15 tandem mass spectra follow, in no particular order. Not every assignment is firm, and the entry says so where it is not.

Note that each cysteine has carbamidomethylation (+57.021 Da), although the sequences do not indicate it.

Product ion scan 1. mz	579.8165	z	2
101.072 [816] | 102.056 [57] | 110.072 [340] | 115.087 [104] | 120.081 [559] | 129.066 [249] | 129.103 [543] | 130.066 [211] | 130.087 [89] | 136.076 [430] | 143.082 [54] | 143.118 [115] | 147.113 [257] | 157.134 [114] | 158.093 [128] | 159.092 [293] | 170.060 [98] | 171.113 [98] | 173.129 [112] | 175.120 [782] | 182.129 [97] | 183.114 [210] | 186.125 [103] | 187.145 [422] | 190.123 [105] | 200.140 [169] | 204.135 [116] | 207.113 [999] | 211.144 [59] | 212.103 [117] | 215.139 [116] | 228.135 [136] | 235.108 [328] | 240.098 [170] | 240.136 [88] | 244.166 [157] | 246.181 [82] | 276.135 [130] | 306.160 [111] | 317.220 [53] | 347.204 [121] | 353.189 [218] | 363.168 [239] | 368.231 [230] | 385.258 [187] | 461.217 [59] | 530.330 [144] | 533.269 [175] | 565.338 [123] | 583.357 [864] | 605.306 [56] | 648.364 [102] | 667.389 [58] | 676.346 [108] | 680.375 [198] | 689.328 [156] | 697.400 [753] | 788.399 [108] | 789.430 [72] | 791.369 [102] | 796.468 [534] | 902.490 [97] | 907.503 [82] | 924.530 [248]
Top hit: SFQVNPTPIR
Conf.: almost certain
Fragment ions: y1 175.12 | y3 385.26 | y5 583.36 | y6 697.40 | y7 796.47 | y8 924.53 | b2 235.11 | b3 363.17 | y1-NH3 158.09 | y3-NH3 368.23 | y6-NH3 680.38 | y8-NH3 907.50 | a2 207.11 | QV-CO internal 200.14 | PI internal 211.14 | NP internal 212.10 | QV internal 228.14 | FQ internal 276.14 | imm Q 101.07 | imm F 120.08

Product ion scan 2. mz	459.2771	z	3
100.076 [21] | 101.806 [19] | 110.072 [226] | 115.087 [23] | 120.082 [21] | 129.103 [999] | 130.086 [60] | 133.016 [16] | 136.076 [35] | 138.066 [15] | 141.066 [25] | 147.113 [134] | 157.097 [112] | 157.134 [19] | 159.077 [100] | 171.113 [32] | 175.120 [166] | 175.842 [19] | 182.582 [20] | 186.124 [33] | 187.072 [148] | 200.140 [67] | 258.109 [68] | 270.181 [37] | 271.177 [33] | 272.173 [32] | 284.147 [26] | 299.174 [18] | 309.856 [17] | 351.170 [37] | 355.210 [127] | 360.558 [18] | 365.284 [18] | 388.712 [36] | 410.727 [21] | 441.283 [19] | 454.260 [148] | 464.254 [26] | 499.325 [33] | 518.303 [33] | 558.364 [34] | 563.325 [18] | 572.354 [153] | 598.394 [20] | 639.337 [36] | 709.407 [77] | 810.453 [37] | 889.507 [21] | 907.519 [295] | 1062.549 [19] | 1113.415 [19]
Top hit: GVLAKPTHGNIIR
Conf.: almost certain
Fragment ions: y1 175.12 | y5 572.35 | y6 709.41 | y6++ 355.21 | y7 810.45 | y8 907.52 | y8++ 454.26 | y9++ 518.30 | b2 157.10 | b3 270.18 | y2-NH3 271.18 | y8-H2O 889.51 | a2 129.10 | AK internal 200.14 | imm H 110.07

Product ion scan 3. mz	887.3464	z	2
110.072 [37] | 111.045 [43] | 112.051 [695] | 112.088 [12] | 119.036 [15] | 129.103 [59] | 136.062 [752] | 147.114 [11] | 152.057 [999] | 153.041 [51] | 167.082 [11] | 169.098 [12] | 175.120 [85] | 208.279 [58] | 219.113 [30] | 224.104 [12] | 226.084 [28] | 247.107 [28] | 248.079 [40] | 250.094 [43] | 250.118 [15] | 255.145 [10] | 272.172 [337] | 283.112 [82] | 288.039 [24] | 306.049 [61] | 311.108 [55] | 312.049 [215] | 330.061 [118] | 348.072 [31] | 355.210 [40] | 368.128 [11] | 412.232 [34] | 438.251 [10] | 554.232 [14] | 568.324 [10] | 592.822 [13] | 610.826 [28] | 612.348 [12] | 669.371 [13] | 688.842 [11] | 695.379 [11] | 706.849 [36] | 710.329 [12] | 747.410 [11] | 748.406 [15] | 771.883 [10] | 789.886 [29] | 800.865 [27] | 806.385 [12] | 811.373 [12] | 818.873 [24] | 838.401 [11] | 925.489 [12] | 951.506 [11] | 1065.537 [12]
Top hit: M[+15.9949]YGT[+79.9663]GTGAQTGVTT[+79.9663]PR
Conf.: more likely than not
Alternative assignments: M[+15.9949]YGTGT[+79.9663]GAQTGVTT[+79.9663]PR - less likely
Fragment ions (top candidate): y1 175.12 | y2 272.17 | y4 554.23 | y6 710.33 | y7 811.37 | b2 311.11 | b3 368.13 | y2-NH3 255.15 | y3-H3PO4 355.21 | y6-H3PO4 612.35 | b2-CH4SO 247.11 | a2 283.11 | imm R-NH3 112.09

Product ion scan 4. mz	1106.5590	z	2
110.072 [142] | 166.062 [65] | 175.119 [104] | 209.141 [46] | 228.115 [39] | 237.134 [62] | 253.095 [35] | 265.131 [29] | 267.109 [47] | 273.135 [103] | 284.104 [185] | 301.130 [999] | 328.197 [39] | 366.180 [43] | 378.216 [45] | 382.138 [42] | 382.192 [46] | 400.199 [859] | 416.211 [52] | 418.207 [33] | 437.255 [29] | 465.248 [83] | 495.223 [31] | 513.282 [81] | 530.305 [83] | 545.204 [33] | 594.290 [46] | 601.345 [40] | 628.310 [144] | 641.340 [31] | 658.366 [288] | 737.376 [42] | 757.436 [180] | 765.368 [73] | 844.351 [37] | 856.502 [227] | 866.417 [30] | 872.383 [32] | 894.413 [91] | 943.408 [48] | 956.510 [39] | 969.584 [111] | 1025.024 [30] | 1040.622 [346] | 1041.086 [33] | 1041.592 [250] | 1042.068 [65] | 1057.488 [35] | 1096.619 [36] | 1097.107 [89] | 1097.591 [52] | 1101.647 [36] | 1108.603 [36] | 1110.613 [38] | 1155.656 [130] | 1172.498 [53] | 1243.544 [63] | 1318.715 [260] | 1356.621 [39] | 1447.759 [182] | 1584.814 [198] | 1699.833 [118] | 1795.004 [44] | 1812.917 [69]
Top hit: YHVIDHEYDAIVVGAGGAGLR
Conf.: almost certain
Fragment ions: y1 175.12 | y6 530.31 | y7 601.35 | y8 658.37 | y9 757.44 | y10 856.50 | y11 969.58 | y12 1040.62 | y13 1155.66 | y14 1318.72 | y15 1447.76 | y16 1584.81 | y17 1699.83 | y18 1812.92 | y19++ 956.51 | y20++ 1025.02 | b2 301.13 | b3 400.20 | b4 513.28 | b5 628.31 | b6 765.37 | b7 894.41 | b8 1057.49 | b9 1172.50 | b10 1243.54 | b11 1356.62 | y3-NH3 328.20 | y8-NH3 641.34 | b3-H2O 382.19 | a2 273.14 | a6 737.38 | a7 866.42 | HV-CO internal 209.14 | HV internal 237.13 | DH internal 253.10 | HE internal 267.11 | IDH internal 366.18 | DHE internal 382.14 | HVID internal 465.25 | IDHE internal 495.22 | DHEY internal 545.20 | imm H 110.07

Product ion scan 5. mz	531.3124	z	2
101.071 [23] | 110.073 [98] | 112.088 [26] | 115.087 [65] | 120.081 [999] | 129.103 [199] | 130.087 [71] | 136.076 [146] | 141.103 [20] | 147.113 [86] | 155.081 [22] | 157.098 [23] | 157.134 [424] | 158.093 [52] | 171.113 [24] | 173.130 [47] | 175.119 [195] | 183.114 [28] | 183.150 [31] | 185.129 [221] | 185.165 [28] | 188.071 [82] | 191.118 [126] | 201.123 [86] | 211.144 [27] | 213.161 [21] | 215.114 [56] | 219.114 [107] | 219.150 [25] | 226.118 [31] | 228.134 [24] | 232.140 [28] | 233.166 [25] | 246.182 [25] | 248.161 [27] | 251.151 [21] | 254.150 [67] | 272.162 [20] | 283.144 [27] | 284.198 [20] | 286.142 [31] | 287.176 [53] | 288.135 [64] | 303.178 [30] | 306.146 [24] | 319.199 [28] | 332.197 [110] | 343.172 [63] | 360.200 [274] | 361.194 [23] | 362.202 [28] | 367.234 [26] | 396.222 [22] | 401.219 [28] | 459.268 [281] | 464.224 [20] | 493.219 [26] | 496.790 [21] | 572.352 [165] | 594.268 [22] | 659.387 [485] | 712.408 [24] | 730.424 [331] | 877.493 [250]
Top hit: ALFASLVGAGR
Conf.: highly likely
Fragment ions: y1 175.12 | y2 232.14 | y3 303.18 | y4 360.20 | y5 459.27 | y6 572.35 | y7 659.39 | y8 730.42 | y9 877.49 | b2 185.13 | b3 332.20 | y1-NH3 158.09 | y2-NH3 215.11 | y4-NH3 343.17 | y8-H2O 712.41 | a2 157.13 | VG-CO internal 129.10 | VG internal 157.10 | SL-CO internal 173.13 | SL-H2O internal 183.11 | LV-CO internal 185.17 | FA-CO internal 191.12 | SL internal 201.12 | LV internal 213.16 | FA internal 219.11 | VGA internal 228.13 | ASL-H2O internal 254.15 | ASL internal 272.16 | FAS-H2O internal 288.14 | FAS internal 306.15 | imm R-NH3 112.09 | imm F 120.08

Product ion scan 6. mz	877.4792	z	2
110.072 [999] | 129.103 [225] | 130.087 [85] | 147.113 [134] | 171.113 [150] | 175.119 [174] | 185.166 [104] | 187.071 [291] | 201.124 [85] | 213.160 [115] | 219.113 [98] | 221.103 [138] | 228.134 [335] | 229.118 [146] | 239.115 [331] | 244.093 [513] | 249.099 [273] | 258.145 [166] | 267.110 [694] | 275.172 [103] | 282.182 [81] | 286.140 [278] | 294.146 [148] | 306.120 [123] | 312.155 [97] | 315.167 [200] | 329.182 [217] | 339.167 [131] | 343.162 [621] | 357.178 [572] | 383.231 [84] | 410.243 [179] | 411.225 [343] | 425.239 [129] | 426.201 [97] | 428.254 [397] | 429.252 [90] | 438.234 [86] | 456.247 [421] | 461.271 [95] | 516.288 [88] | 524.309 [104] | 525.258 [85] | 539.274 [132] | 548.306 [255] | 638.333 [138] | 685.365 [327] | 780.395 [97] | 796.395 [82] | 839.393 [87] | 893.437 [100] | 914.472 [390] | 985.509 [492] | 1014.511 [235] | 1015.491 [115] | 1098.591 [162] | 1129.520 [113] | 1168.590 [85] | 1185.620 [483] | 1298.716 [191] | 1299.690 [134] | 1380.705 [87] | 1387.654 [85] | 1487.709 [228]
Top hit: LGGEVISIATQHSSVQK
Conf.: almost certain
Fragment ions: y1 147.11 | y2 275.17 | y4 461.27 | y5 548.31 | y6 685.37 | y8 914.47 | y9 985.51 | y10 1098.59 | y11 1185.62 | y12 1298.72 | b2 171.11 | b3 228.13 | b4 357.18 | b5 456.25 | b14 1380.71 | y1-H2O 129.10 | y1-NH3 130.09 | y2-NH3 258.15 | y7-NH3 796.40 | y11-NH3 1168.59 | b4-H2O 339.17 | b5-H2O 438.23 | b13-H2O++ 638.33 | a4 329.18 | a5 428.25 | VI-CO internal 185.17 | GE internal 187.07 | IS internal 201.12 | VI internal 213.16 | EV internal 229.12 | GGE internal 244.09 | GEV internal 286.14 | SVQ internal 315.17 | GGEV internal 343.16 | imm H 110.07

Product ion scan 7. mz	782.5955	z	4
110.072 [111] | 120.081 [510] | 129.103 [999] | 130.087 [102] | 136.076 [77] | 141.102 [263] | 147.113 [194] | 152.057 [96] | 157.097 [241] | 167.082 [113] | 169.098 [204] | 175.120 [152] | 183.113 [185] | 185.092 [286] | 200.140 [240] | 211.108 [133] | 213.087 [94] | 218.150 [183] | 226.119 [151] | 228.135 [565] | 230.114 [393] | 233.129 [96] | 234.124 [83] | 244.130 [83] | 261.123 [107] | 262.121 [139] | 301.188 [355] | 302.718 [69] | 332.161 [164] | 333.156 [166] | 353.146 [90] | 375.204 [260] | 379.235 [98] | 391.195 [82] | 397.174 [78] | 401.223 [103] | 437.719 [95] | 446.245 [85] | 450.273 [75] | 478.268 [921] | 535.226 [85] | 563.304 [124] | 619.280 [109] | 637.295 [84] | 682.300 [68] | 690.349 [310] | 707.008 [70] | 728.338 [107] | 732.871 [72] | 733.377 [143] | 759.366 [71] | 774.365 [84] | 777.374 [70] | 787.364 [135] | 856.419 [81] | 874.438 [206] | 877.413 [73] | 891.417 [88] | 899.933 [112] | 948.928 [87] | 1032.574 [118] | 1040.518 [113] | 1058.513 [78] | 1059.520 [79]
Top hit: INFAKPPS[+79.9663]ASNT[+79.9663]PGHDGAFPSPSPDPYAK
Conf.: less likely
Alternative assignments: INFAKPPSAS[+79.9663]NT[+79.9663]PGHDGAFPSPSPDPYAK - less likely; INFAKPPS[+79.9663]AS[+79.9663]NTPGHDGAFPSPSPDPYAK - less likely; INFAKPPSASNT[+79.9663]PGHDGAFPS[+79.9663]PSPDPYAK - less likely
Fragment ions (top candidate): y1 147.11 | y2 218.15 | y4 478.27 | y6 690.35 | y7 777.37 | y8 874.44 | y8++ 437.72 | y10 1058.51 | b2 228.14 | b3 375.20 | b4 446.25 | y1-H2O 129.10 | y1-NH3 130.09 | y7-H2O 759.37 | y8-H2O 856.42 | y10-H2O 1040.52 | b2-NH3 211.11 | a2 200.14 | PS-CO internal 157.10 | PS-H2O internal 167.08 | PS internal 185.09 | PD internal 213.09 | PY-CO internal 233.13 | NF-CO internal 234.12 | PY internal 261.12 | NF internal 262.12 | FPS internal 332.16 | NFA internal 333.16 | PSPD internal 397.17 | PGHDGA internal 535.23 | imm H 110.07 | imm F 120.08 | imm Y 136.08 | y10 iso1 1059.52

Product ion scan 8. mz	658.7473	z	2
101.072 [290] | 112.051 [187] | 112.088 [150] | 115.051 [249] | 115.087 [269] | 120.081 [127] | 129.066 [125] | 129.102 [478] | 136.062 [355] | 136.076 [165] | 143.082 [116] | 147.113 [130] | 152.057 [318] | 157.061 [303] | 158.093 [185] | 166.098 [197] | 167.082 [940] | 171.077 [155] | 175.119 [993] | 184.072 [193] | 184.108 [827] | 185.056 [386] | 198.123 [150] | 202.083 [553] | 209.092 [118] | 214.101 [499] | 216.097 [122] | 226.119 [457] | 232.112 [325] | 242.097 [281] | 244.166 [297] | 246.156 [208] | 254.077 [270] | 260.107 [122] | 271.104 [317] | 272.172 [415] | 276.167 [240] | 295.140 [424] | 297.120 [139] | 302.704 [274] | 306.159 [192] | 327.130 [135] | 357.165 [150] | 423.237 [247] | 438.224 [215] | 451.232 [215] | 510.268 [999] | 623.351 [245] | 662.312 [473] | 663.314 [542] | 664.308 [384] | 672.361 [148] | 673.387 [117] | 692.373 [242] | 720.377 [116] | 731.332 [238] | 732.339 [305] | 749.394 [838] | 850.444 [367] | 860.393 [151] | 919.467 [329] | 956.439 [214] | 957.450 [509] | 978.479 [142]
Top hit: SNS[+79.9663]TGS[+79.9663]ISFTR
Conf.: highly likely
Fragment ions: y1 175.12 | y2 276.17 | y3 423.24 | y4 510.27 | y5 623.35 | b2 202.08 | y1-NH3 158.09 | y6-H3PO4 692.37 | y7-H3PO4 749.39 | y8-H3PO4 850.44 | b2-H2O 184.07 | b2-NH3 185.06 | b3-H3PO4 271.10 | imm R-NH3 112.09 | imm F 120.08

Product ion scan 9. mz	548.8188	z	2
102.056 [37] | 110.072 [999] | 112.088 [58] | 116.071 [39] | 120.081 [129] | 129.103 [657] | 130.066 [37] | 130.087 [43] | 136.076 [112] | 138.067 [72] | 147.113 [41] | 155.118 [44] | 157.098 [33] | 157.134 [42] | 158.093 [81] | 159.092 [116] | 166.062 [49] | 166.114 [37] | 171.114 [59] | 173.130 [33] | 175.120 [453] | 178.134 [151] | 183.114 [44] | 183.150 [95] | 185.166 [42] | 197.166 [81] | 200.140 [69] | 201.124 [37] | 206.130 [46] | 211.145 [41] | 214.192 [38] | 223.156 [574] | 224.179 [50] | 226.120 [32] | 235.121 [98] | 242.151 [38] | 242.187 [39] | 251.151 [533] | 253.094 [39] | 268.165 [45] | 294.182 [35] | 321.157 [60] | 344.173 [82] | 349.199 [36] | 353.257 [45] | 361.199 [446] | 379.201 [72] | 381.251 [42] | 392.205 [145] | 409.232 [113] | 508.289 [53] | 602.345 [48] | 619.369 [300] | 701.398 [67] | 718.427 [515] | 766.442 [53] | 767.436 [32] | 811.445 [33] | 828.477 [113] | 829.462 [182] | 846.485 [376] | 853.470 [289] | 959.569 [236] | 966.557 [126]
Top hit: HLQPLGLYR
Conf.: almost certain
Fragment ions: y1 175.12 | y4 508.29 | y6 718.43 | y7 846.49 | y8 959.57 | b2 251.15 | y1-NH3 158.09 | y2-NH3 321.16 | y6-NH3 701.40 | y7-NH3 829.46 | b3-H2O 361.20 | a2 223.16 | LG internal 171.11 | PL-CO internal 183.15 | PL internal 211.15 | QP internal 226.12 | LQ internal 242.15 | PLG internal 268.17 | PLGL internal 381.25 | imm H 110.07 | imm R-NH3 112.09 | imm Y 136.08

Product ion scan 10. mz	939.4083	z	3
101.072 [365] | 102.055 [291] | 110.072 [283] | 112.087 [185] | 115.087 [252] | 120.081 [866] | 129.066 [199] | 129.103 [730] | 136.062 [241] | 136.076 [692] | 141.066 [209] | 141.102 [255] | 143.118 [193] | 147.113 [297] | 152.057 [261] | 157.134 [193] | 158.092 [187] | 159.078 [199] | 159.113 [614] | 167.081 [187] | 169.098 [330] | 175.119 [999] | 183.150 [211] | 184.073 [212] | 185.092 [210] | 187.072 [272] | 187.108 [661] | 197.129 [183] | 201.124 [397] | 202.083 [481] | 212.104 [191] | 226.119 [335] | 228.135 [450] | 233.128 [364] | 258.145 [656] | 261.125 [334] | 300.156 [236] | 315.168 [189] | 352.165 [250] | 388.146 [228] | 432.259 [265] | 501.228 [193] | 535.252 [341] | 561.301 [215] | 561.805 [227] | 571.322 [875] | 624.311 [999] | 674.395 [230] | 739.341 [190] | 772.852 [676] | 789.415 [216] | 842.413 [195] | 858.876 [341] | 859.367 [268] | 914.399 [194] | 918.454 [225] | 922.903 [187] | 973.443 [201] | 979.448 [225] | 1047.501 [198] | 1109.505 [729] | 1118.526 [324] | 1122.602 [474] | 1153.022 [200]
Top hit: ADINSPYLQGDGRGST[+79.9663]MSFDTAYGGR
Conf.: about even
Alternative assignments: ADINSPYLQGDGRGS[+79.9663]TMSFDTAYGGR - about even; ADINSPYLQGDGRGSTMS[+79.9663]FDTAYGGR - less likely
Fragment ions (top candidate): y1 175.12 | y6 624.31 | y7 739.34 | y9 973.44 | b2 187.07 | b3 300.16 | b5 501.23 | y1-NH3 158.09 | y15-H3PO4++ 772.85 | y17-H3PO4++ 858.88 | y18-H3PO4++ 922.90 | y19-H3PO4++ 979.45 | y21-H3PO4++ 1109.51 | y22-H3PO4++ 1153.02 | a2 159.08 | INS internal 315.17 | imm Q 101.07 | imm R-NH3 112.09 | imm F 120.08 | imm Y 136.08

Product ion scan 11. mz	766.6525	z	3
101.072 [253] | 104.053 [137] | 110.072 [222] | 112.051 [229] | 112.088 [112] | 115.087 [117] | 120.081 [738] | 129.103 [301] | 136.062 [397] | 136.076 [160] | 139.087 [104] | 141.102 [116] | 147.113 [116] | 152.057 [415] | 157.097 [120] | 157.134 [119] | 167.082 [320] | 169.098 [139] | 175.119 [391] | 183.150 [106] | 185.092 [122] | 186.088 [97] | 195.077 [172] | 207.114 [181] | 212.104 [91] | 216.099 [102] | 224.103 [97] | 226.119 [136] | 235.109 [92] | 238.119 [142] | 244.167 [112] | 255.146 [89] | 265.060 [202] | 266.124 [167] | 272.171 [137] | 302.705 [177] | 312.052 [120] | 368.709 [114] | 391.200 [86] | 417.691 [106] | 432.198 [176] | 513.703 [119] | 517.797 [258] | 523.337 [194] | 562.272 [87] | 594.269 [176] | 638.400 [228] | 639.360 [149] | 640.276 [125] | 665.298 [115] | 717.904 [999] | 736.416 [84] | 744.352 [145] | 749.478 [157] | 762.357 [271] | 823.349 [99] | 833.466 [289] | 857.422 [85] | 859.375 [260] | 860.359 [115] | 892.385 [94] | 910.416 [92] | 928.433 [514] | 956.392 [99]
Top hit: HQPS[+79.9663]PPVSFSQPS[+79.9663]PAGSMGSR
Conf.: highly likely
Fragment ions: y1 175.12 | y6 594.27 | y7 665.30 | y8 762.36 | y10++ 513.70 | b2 266.12 | b7 823.35 | y8-H2O 744.35 | y10-H3PO4 928.43 | b4-H3PO4 432.20 | AGS internal 216.10 | PAG internal 226.12 | imm Q 101.07 | imm M 104.05 | imm H 110.07 | imm R-NH3 112.09 | imm F 120.08

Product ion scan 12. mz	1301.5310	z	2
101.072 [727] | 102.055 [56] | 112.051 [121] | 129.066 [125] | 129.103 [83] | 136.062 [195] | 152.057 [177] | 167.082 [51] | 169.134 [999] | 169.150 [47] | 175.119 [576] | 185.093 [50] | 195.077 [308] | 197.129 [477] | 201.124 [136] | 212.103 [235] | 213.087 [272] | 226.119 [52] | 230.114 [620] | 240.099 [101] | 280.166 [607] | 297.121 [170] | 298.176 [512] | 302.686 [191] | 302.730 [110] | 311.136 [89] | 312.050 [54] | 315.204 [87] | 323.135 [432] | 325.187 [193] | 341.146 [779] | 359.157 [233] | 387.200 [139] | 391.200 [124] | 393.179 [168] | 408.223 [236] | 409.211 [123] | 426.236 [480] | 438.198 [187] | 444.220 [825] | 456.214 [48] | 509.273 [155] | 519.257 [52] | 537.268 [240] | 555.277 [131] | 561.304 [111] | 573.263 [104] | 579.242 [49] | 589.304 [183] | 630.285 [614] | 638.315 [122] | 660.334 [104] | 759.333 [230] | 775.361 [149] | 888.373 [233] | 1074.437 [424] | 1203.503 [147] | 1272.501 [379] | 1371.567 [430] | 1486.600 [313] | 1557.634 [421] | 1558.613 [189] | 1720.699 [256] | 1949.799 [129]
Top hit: ETQPVTQYADVS[+79.9663]EGEEEGEGPDR
Conf.: almost certain
Fragment ions: y1 175.12 | y3 387.20 | y4 444.22 | y5 573.26 | y6 630.29 | y7 759.33 | y8 888.37 | y10 1074.44 | b3 359.16 | b4 456.21 | b5 555.28 | y12-H3PO4 1272.50 | y13-H3PO4 1371.57 | y14-H3PO4 1486.60 | y15-H3PO4 1557.63 | y16-H3PO4 1720.70 | y18-H3PO4 1949.80 | b2-H2O 213.09 | b3-H2O 341.15 | b4-H2O 438.20 | b5-H2O 537.27 | b6-H2O 638.32 | a1 102.06 | PV-CO internal 169.13 | PV internal 197.13 | VT internal 201.12 | TQ-H2O internal 212.10 | QP internal 226.12 | TQ internal 230.11 | PVT-H2O internal 280.17 | PVT internal 298.18 | QPV internal 325.19 | TQY internal 393.18 | TQPV internal 426.24 | PVTQY internal 589.30 | PVTQYA internal 660.33 | imm Q 101.07

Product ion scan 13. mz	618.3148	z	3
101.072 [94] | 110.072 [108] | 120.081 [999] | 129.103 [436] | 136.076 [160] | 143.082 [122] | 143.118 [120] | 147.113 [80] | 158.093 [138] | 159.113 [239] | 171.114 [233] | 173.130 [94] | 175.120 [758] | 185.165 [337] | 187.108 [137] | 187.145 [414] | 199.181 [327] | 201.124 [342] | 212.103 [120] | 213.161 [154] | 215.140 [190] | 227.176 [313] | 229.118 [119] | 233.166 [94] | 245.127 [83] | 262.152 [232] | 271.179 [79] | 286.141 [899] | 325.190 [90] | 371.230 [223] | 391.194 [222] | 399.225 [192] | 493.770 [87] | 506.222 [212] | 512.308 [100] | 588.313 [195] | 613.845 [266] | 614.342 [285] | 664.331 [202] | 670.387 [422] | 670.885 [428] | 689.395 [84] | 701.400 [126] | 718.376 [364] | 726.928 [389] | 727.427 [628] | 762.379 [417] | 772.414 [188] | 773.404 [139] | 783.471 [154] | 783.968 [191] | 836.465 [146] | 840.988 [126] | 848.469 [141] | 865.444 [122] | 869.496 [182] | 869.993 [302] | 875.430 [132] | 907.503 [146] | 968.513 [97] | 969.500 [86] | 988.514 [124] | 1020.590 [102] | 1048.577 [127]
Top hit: SGEYKVPNLFVIDESR
Conf.: highly likely
Fragment ions: y1 175.12 | y2 262.15 | y3 391.19 | y4 506.22 | y6 718.38 | y7 865.44 | b6 664.33 | b8 875.43 | b9 988.51 | y1-NH3 158.09 | y2-NH3 245.13 | PNL internal 325.19 | imm F 120.08 | imm Y 136.08

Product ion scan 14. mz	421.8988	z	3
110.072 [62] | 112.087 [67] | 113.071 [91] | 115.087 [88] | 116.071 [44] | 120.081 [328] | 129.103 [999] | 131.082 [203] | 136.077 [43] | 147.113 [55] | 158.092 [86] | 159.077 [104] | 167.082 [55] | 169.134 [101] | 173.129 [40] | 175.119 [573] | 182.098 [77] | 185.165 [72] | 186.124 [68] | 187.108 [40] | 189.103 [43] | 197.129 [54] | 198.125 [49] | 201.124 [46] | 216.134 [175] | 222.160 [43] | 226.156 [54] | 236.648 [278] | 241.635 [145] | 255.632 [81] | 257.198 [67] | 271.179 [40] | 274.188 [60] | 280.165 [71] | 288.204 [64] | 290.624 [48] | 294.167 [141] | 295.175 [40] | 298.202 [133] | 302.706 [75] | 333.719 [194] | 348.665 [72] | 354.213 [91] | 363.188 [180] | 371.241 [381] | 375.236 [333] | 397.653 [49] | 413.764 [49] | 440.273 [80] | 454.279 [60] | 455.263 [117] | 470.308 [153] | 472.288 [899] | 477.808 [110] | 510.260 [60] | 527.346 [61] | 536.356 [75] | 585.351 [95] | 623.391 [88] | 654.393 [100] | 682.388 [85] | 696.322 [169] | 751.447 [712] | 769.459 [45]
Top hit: ASKKPS[+79.9663]LPSLR
Conf.: almost certain
Fragment ions: y1 175.12 | y2 288.20 | y3 375.24 | y4 472.29 | y4++ 236.65 | b2 159.08 | y1-NH3 158.09 | y2-NH3 271.18 | y4-H2O 454.28 | y4-NH3 455.26 | y6-H3PO4 654.39 | y7-H3PO4 751.45 | y8-H3PO4++ 440.27 | a2 131.08 | imm R-NH3 112.09

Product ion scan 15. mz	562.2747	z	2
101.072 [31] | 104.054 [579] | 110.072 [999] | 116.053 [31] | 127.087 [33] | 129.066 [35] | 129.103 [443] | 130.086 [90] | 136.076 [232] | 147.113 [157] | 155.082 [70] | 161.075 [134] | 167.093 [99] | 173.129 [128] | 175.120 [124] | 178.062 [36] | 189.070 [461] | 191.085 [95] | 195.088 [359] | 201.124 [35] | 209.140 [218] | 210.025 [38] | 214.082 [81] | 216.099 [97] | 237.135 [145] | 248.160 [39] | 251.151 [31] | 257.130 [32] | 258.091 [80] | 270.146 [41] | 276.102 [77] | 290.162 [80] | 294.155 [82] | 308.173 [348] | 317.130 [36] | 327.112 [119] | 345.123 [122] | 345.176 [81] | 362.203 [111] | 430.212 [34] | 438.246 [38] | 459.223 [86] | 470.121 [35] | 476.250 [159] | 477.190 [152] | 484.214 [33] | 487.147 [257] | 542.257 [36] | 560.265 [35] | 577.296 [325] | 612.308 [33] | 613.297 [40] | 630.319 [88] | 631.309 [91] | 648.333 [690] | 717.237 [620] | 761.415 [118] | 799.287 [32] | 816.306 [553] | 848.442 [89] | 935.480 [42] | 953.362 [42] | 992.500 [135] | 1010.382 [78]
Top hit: MGSSIATNNTK
Conf.: almost certain
Fragment ions: y1 147.11 | y2 248.16 | y3 362.20 | y4 476.25 | y5 577.30 | y6 648.33 | y7 761.42 | y8 848.44 | y9 935.48 | y10 992.50 | b2 189.07 | b3 276.10 | y1-H2O 129.10 | y1-NH3 130.09 | y3-NH3 345.18 | y4-NH3 459.22 | y5-NH3 560.27 | y6-H2O 630.32 | y6-NH3 631.31 | b3-H2O 258.09 | b4-H2O 345.12 | a2 161.08 | imm M 104.05

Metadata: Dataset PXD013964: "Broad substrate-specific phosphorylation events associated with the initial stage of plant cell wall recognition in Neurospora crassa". Organism(s): Neurospora crassa. Protein cleavage by trypsin. These spectra were measured on Q Exactive.